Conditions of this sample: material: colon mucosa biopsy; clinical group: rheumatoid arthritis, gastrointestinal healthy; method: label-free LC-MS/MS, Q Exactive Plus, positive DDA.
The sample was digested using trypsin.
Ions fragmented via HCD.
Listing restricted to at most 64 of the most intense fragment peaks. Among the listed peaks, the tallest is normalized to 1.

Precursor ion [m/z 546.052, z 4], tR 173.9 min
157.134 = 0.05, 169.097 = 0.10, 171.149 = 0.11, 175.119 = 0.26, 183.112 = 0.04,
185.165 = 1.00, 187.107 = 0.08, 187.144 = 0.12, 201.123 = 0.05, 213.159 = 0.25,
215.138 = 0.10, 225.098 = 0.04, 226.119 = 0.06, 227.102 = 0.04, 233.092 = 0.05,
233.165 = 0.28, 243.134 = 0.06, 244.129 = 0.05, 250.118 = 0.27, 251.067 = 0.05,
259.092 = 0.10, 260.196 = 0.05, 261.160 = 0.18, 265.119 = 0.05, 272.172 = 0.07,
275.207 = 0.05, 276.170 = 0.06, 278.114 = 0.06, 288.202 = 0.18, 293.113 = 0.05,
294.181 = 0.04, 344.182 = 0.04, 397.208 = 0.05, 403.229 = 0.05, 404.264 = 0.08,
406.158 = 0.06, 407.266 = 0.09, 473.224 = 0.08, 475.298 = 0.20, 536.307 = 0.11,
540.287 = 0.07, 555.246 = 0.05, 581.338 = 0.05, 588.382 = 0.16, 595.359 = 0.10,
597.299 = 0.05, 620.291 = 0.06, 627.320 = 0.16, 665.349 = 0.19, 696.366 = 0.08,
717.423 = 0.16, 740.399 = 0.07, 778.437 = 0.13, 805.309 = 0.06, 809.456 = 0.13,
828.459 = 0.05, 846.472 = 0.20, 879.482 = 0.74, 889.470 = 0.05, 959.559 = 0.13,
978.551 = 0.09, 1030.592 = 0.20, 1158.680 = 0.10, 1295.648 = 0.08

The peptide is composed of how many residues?
Number of residues: 18.

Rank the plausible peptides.
VINYEEFKKALEELATKR [0.99]

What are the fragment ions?
175.119 y1; 185.165 a2; 213.159 b2; 404.264 y3; 406.158 internal-EEF; 475.298 y4; 588.382 y5; 717.423 y6; 828.459 y7-18; 846.472 y7; 889.470 b15(2+); 959.559 y8; 1030.592 y9; 1158.680 y10

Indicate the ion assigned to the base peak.
The ion observed at m/z 185.165 is a2. It represents the first 2 residues (VI), charge 1+, minus CO.

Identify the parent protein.
Tubulin polymerization-promoting protein family member 3 (TPPP3, Q9BW30), residues 69 to 86.

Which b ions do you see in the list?
b2 and b15.